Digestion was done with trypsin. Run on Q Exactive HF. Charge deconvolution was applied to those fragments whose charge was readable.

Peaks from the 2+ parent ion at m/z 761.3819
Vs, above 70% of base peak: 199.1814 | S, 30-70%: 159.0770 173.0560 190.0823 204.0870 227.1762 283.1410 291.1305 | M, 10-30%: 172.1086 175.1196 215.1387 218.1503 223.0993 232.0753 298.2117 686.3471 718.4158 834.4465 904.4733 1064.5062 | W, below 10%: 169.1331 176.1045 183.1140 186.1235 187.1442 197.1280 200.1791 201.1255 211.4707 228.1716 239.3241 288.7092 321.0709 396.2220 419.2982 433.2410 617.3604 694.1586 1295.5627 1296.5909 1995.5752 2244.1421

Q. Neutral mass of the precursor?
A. Taking the proton mass 1.00728 off the m/z and then multiplying by 2 gives 1520.749 Da.

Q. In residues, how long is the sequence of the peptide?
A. The peptide is 14 residues long.

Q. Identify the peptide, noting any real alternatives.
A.
* LIAC[+57.0215]C[+57.0215]GETALTNAK (confidence 0.90)

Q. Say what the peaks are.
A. a2 (199.1814), y2-NH3 (201.1255), y2 (218.1503), b2 (227.1762), b3 (298.2117), y4 (433.2410), y6 (617.3604), y7 (718.4158), y9 (904.4733), y10 (1064.5062), y12 (1295.5627)

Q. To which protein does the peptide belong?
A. chitin synthase (SMACR_01800, A0A8S9A744), residues 1412 to 1425.

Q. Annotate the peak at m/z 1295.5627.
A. m/z 1295.5627 is y12: the last 12 residues (ACCGETALTNAK), charge 1+.

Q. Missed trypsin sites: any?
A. There are none.